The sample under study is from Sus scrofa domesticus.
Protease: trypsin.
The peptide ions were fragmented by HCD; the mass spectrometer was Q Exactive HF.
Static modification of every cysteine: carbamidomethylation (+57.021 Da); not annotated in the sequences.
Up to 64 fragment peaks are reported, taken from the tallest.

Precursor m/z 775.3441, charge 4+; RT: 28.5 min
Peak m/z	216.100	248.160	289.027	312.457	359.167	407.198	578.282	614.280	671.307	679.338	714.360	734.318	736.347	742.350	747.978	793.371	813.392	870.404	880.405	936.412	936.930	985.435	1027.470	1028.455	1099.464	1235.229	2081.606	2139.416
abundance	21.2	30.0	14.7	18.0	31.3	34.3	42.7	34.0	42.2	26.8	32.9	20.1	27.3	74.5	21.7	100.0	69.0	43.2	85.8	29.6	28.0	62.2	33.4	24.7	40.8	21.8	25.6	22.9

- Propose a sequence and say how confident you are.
  DSRPSQAAGDNQGDEAKDQTFSGGTSQDTK, 99%

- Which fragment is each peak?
  y8: 793.371
y9: 880.405
b7: 742.350
b8: 813.392
b10: 985.435
b9: 870.404
y5: 578.282
b6: 671.307
b11: 1099.464
b8^2: 407.198
b12^2: 614.280
y10: 1027.470
b3: 359.167
y2: 248.160
y18^2: 936.412
y7: 736.347
y6: 679.338
SQ internal: 216.100